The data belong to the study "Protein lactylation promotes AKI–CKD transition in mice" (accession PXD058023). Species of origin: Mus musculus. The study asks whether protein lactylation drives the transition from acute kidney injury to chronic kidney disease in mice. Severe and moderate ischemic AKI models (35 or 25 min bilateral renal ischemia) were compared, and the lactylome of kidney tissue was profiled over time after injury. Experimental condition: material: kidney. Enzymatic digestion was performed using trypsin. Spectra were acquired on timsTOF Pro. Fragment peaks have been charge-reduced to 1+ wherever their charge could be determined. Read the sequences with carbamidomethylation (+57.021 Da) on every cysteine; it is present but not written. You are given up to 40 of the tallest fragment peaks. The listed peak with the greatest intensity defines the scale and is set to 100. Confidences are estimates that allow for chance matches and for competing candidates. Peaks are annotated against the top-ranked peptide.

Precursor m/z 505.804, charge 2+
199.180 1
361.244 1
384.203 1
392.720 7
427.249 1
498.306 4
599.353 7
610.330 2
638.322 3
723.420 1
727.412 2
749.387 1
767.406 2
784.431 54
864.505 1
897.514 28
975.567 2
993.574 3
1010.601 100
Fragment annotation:
361.244: y2
498.306: y3
599.353: y4
727.412: y5
784.431: y6
392.720: y6++
897.514: y7
864.505: b7
767.406: y6-NH3
384.203: y6-NH3++
199.180: a2
1010.601: parent
Peptide: ILGQTHK(+86.04)K [strong]
Modifications: hydroxyisobutyrylation on K7
Chemical formula: C45H79N13O13
Calculated monoisotopic mass: 1009.5920 Da
Share of listed intensity explained: 94%
Backbone bonds with an ion: 7 of 7
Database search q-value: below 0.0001
Source protein: Glucose-6-phosphatase catalytic subunit 1 (G6pc1, P35576)
Organism: Mus musculus
Observed mass: 1009.593 Da
Residues whose order the peaks leave open: none